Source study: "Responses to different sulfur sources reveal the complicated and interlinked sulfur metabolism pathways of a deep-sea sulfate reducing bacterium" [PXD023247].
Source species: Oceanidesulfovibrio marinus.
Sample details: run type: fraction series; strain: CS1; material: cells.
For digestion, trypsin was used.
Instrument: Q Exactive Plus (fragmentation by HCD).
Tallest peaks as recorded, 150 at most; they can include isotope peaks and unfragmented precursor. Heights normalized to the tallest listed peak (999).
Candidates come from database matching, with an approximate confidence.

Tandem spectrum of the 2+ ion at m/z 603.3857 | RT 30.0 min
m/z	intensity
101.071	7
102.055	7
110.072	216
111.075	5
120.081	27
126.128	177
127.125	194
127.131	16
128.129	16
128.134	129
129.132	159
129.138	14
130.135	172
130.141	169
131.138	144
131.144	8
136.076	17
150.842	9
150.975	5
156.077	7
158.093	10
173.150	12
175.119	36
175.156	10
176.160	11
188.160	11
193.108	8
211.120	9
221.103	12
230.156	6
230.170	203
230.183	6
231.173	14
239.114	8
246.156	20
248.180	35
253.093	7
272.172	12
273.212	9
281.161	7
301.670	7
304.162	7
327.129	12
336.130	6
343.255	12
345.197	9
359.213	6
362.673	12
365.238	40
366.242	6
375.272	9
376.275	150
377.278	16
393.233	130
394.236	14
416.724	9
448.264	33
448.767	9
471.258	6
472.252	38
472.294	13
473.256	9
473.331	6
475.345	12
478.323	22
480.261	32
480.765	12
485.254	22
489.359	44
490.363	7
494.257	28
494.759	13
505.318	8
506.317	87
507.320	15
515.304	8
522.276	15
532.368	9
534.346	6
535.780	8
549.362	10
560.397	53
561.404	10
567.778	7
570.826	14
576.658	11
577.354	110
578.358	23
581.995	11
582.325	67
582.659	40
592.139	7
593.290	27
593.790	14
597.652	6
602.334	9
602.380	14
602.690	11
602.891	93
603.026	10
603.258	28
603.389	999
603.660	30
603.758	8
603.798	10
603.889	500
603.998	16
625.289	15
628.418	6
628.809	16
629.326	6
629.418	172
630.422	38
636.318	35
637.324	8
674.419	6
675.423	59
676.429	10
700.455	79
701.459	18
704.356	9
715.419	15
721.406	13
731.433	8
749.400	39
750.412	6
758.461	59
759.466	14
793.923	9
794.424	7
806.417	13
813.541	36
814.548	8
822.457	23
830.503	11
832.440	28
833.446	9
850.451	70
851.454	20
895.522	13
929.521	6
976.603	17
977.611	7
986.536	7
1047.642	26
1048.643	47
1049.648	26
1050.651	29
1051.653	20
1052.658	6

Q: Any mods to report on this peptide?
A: Yes, a TMT 6/10/11-plex tag on the N-terminus and a TMT 6/10/11-plex tag on K7.

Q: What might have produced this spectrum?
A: [TMT6plex]-YIAPGVK[TMT6plex] (confidence 99%)

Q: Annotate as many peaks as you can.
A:
  603.389 precursor(2+)
  230.170 tag ion
  127.125 reporter
  126.128 reporter
  629.418 y4
  130.135 reporter
  130.141 reporter
  129.132 reporter
  376.275 y1
  131.138 reporter
  393.233 b1
  128.134 reporter
  577.354 b3
  506.317 b2
  700.455 y5
  365.238 a1
  630.422 y4 iso1
  813.541 y6
  578.358 b3 iso1
  478.323 a2
  701.459 y5 iso1
  136.076 imm Y
  127.131 reporter
  377.278 y1 iso1
  128.129 reporter
  507.320 b2 iso1
  231.173 tag ion iso1
  129.138 reporter
  394.236 b1 iso1
  475.345 y2
  830.503 b6
  549.362 a3
  532.368 y3
  814.548 y6 iso1
  131.144 reporter
  731.433 b5
  366.242 a1 iso1
Likely also present: [TMT6plex]-YENLTHM[Oxidation]DALK[TMT6plex] [z=3] - y2 489.359, b2 522.276, y3 560.397, b3 636.318, y4 675.423, b4 749.400, y5 822.457, b5 850.451